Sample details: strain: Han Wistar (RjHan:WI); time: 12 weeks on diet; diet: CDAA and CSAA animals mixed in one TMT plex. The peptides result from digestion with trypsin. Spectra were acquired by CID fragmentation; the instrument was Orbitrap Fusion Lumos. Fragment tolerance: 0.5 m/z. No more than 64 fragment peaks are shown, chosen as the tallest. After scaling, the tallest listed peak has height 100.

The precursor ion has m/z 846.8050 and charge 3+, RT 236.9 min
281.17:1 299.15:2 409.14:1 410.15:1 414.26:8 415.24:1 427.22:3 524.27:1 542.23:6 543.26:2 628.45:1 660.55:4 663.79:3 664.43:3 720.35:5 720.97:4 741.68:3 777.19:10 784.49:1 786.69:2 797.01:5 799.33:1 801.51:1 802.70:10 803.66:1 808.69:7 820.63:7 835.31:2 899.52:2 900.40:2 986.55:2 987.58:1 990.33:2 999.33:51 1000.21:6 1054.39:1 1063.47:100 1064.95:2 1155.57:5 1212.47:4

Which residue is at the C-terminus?
P (proline).

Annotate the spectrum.
m/z 414.26: y4
m/z 415.24: y4 M+1
m/z 542.23: y5
m/z 543.26: y5 M+1
m/z 663.79: b10 2+
m/z 720.35: b11 2+
m/z 777.19: b12 2+
m/z 820.63: b13 2+
m/z 899.52: y6
m/z 900.40: y6 M+1
m/z 986.55: y7
m/z 987.58: y7 M+1
m/z 999.33: b14 2+
m/z 1063.47: b15 2+
m/z 1212.47: b18 2+

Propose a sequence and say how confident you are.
{"(tmt)-TIDIEPDIEALLSK(tmt)QPSNP": "almost certain"}

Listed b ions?
b10, b11, b12, b13, b14, b15 and b18.

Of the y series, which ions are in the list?
y4, y5, y6 and y7.

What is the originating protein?
Glutathione peroxidase 1 (Gpx1, P04041), residues 183 to 201.

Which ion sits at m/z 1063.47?
The ion b15 2+ gives the peak at m/z 1063.47; it corresponds to the first 15 residues (TIDIEPDIEALLSKQ), charge 2+.